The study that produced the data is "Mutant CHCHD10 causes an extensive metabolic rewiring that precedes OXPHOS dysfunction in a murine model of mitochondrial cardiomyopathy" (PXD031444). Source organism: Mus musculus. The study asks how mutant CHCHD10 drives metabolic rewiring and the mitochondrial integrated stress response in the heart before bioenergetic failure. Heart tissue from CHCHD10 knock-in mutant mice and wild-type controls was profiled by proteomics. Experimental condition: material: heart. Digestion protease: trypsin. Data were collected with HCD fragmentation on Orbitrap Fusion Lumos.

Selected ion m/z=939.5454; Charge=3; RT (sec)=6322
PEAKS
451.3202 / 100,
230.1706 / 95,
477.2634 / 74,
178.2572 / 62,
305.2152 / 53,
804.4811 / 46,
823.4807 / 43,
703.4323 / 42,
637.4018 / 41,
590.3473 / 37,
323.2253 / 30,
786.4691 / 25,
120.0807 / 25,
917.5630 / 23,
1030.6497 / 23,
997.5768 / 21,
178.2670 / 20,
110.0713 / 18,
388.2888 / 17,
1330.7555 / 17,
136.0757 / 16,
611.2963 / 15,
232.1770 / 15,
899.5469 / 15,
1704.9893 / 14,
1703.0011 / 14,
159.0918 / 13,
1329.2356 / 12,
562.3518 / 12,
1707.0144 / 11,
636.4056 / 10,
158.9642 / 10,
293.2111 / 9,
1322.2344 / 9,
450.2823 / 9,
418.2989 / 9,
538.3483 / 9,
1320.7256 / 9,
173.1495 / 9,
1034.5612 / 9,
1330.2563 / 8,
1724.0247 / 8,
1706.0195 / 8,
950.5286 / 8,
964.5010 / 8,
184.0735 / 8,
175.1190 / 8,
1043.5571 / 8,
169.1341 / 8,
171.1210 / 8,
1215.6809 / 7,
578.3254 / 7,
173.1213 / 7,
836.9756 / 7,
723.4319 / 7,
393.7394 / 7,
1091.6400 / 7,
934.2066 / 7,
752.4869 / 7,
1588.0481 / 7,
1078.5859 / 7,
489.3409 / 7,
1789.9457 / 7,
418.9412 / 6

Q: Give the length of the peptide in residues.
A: Length: 16 residues.

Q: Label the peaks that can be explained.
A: y1 +K(+304.21) 451.3202 | y2 +W 637.4018 | y3 +W 823.4807 | y8^2+ 836.9756 | y10^2+ +LN 950.5286 | b2 +(+304.21)-GD 477.2634 | b3 +I 590.3473 | b4 +L 703.4323 | b5 +T 804.4811 | b6 +L 917.5630 | b7 +L 1030.6497 | b13^2+ 997.5768 | b5-H2O 786.4691 | b6-H2O 899.5469 | a3 562.3518 | imm W 159.0918 | tag ion 305.2152

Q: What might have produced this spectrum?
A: (+304.21)-GDILTLLNSTNK(+304.21)DWWK(+304.21)
Probability: 99%
Other possibilities: none found

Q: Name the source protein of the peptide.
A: Spectrin alpha chain, non-erythrocytic 1 (Sptan1, P16546), residues 991 to 1006.

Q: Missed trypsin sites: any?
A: 1, after K12.

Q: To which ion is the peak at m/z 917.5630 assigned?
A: You are looking at b6 at m/z 917.5630, which corresponds to the first 6 residues (GDILTL), charge 1+.